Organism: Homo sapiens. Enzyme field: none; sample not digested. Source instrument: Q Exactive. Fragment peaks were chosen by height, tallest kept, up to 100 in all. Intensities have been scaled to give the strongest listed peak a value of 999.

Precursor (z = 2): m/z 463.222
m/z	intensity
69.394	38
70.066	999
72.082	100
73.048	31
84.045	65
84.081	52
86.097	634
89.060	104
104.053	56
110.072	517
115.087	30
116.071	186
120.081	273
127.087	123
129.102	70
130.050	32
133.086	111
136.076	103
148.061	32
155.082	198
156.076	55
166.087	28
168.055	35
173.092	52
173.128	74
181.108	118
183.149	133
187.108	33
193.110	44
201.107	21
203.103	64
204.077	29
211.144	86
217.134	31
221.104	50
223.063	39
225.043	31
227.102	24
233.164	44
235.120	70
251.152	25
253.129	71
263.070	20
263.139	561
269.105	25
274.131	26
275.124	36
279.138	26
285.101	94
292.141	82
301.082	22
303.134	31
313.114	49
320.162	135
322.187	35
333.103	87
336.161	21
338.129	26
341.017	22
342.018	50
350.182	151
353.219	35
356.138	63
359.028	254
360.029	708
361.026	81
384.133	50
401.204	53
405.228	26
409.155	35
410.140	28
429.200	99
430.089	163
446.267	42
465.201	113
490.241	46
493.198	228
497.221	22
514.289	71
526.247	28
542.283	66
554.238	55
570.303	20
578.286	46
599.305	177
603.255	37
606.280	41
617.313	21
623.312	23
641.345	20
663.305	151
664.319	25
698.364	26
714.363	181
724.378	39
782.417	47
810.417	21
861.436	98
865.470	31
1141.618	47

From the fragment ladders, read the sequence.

The precursor is at m/z 463.222, its charge is 2+, and its neutral mass is 924.429 Da.

y ions in order from the C-terminus, measured from water plus a proton (19.018):
y1 166.087: +147.069 = F
y2 263.139: +97.052 = P
y3 320.162: +57.023 = G
y5 570.303: +250.141 = possibly H + L/I (order not shown)
y6 641.345: +71.042 = A
How far from the last y ion to MH+? 284.09 = possibly H + M(+15.99) (order not shown)

b series, N-terminal residue first, counted from a proton (1.007):
b2 285.101: +284.094 = possibly H + M(+15.99) (order not shown)
b3 356.138: +71.037 = A
b4 493.198: +137.060 = H
b5 606.280: +113.082 = L/I
b6 663.305: +57.025 = G
How far from the last b ion to MH+ minus water? 244.12 = possibly F + P, or L/I + M (order not shown)

From these steps alone: [284.094 Da]AHLGPF. Mass does not tell L from I, so L stands for either.

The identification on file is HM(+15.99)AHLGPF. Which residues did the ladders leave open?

284.094 Da is HM(+15.99), whose residues add up to 284.094.
Calculated mass 924.428 Da; observed 924.429 Da.

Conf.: 99%
Identified fragments:
mz,ion
70.066,immonium P
86.097,immonium L/I
104.053,immonium M
110.072,immonium H
120.081,immonium F
166.087,y1
221.104,b2-CH4SO
263.139,y2
285.101,b2
292.141,b3-CH4SO
320.162,y3
322.187,AHL internal
338.129,b3-H2O
356.138,b3
405.228,HLGP internal
429.200,b4-CH4SO
465.201,a4
493.198,b4
542.283,b5-CH4SO
570.303,y5
578.286,a5
599.305,b6-CH4SO
606.280,b5
641.345,y6
663.305,b6
724.378,y7-CH4SO